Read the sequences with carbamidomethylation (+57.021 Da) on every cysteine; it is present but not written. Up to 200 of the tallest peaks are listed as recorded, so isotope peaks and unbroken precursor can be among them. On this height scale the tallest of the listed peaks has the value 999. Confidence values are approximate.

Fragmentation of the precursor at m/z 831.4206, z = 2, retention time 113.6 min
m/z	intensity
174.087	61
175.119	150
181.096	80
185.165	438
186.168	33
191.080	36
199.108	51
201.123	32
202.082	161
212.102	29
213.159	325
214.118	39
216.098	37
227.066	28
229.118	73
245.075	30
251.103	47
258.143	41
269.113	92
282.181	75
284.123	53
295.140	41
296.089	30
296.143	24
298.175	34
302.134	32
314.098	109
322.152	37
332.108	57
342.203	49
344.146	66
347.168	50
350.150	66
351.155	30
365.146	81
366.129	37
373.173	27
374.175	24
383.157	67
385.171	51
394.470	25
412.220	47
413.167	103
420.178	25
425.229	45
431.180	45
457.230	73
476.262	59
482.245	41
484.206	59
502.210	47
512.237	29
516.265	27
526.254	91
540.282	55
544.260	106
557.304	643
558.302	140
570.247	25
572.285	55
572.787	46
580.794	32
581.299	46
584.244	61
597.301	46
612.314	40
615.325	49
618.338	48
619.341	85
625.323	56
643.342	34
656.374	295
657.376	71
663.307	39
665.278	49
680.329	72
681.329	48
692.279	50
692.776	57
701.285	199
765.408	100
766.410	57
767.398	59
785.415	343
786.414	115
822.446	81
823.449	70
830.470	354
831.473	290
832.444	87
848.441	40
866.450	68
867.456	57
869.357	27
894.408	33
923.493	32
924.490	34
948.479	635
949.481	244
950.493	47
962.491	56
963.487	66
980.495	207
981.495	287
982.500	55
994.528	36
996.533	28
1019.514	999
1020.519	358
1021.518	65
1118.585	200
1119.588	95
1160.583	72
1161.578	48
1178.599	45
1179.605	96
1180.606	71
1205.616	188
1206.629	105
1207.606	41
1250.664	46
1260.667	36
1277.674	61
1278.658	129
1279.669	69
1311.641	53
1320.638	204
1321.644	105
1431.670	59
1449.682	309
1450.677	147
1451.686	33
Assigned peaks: y1 at 175.12, y3 at 347.17, y5 at 557.30, y6 at 656.37, y7 at 785.42, y8 at 948.48, y9 at 1019.51, y10 at 1118.59, y11 at 1205.62, y12 at 1320.64, y13 at 1449.68, b2 at 213.16, b3 at 342.20, b4 at 457.23, b5 at 544.26, y5-NH3 at 540.28, y7-H2O at 767.40, y13-H2O at 1431.67, b5-H2O at 526.25, b6-H2O at 625.32, a2 at 185.17, a5 at 516.27, internal-VE-CO at 201.12, internal-ED-H2O at 227.07, internal-VE at 229.12, internal-ED at 245.08, internal-SVA at 258.14, internal-DSV-H2O at 284.12, internal-DSV at 302.13, internal-EDS-H2O at 314.10, internal-EDS at 332.11, internal-VED at 344.15, internal-DSVA at 373.17, internal-VEDS at 431.18, a2+i at 186.17, y5+i at 558.30, y6+i at 657.38, y7+i at 786.41, y8+i at 949.48, y9+i at 1020.52, y9+2i at 1021.52, y10+i at 1119.59, y11+i at 1206.63, y12+i at 1321.64, y13+i at 1450.68, y13+2i at 1451.69
Likeliest peptide: LVEDSVAYEVPLGDR 99%
Elemental formula: C73H116N18O26
Calculated monoisotopic mass: 1660.8308 Da
Precursor error: -2.5 ppm
Explained intensity: 57%
Bond coverage: 11 of 14
From protein: Reverse gyrase 2 (rgy2, O67226)
Order not shown by the fragments: L1-V2, P11-L12, G13-D14

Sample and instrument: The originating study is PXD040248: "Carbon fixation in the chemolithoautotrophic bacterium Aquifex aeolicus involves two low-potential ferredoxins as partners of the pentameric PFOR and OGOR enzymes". This one is from Aquifex aeolicus. Recorded for this sample: strain: VF5; material: cells; medium: SME mineral medium with thiosulfate under H2/CO2; time: late exponential phase; extract: total protein extract (5% SDS), S-Trap digestion. Protein digestion was performed with trypsin. Tandem mass spectra were obtained on Q Exactive by means of HCD fragmentation.